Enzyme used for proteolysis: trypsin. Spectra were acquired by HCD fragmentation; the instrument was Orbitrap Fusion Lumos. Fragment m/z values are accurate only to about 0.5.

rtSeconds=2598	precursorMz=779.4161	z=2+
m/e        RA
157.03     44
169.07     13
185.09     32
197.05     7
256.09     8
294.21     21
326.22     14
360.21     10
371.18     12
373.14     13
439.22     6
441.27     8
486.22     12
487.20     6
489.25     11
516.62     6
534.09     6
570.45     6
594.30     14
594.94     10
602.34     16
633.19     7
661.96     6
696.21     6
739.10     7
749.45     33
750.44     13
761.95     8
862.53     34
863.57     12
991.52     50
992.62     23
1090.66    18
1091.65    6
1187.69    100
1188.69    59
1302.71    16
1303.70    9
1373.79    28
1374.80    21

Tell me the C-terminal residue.
R = arginine.

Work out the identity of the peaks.
y3 +ANR 360.21
y4 +E 489.25
y5 +L 602.34
y6 +F 749.45
y7 +L 862.53
y8 +E 991.52
y9 +V 1090.66
y10 +P 1187.69
y10(2+) 594.30
y11 +D 1302.71
y12 +A 1373.79
b2 +AI 185.09
b3 +A 256.09
b4 +D 371.18
b7 +PVE 696.21
a2 or y1-H2O 157.03
y6 13C 750.44
y7 13C 863.57
y8 13C 992.62
y9 13C 1091.65
y10 13C 1188.69
y11 13C 1303.70
y12 13C 1374.80

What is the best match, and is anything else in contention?
AIADPVELFLEANR (0.99)